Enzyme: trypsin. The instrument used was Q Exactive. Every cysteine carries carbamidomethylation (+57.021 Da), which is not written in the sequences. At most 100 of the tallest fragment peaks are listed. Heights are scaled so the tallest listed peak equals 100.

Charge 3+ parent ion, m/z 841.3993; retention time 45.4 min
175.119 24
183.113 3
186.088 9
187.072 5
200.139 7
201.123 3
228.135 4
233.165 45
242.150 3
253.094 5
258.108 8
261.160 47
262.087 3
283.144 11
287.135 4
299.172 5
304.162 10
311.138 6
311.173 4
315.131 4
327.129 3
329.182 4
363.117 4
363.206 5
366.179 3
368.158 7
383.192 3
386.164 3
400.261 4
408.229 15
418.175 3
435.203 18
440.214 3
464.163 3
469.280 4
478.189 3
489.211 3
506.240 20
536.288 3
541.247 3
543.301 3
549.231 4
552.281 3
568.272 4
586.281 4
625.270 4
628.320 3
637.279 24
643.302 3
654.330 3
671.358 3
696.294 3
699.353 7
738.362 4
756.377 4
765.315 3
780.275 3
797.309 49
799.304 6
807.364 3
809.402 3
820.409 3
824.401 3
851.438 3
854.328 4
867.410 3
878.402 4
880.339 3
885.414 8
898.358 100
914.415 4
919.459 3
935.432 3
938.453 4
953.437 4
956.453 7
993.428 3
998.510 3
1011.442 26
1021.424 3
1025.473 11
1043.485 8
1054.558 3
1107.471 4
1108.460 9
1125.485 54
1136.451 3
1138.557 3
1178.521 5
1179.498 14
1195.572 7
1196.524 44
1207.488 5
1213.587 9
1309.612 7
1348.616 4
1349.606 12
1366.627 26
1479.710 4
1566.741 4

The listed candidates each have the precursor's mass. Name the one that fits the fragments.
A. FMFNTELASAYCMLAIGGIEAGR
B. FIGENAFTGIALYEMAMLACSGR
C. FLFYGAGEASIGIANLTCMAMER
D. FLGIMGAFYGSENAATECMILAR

Answer: C

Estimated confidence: secure
Identified fragments: y7 898.358, y9 1125.485, y6 797.309, b2 261.160, a2 233.165, y10 1196.524, y12 1366.627, y8 1011.442, y1 175.119, y5 637.279, y4 506.240, y3 435.203, b3 408.229, y10-NH3 1179.498, y12-NH3 1349.606, b10-H2O 1025.473, int(FY-CO) 283.144, y2 304.162, b12 1213.587, y9-NH3 1108.460, int(AN) 186.088, b8 885.414, b10 1043.485, int(AGE) 258.108, y11 1309.612, b9 956.453, int(FYG) 368.158, b6 699.353, int(NL-CO) 200.139, b12-H2O 1195.572, int(FY) 311.138, int(GE) 187.072, y10-H2O 1178.521, int(IAN) 299.172, b7-H2O 738.362, b7 756.377, int(CMA) 363.117, y2-NH3 287.135, y12-H2O 1348.616, y9-H2O 1107.471, y14 1566.741, int(GAGE) 315.131, int(NLT-H2O) 311.173, int(NL) 228.135, int(NLT) 329.182, y13 1479.710, int(TC) 262.087, b11-H2O 1138.557, a6 671.358, int(SI) 201.123, b8-H2O 867.410, int(GIA) 242.150, y3-NH3 418.175, y8-H2O 993.428, int(TCMA) 464.163, int(SI-H2O) 183.113, y4-NH3 489.211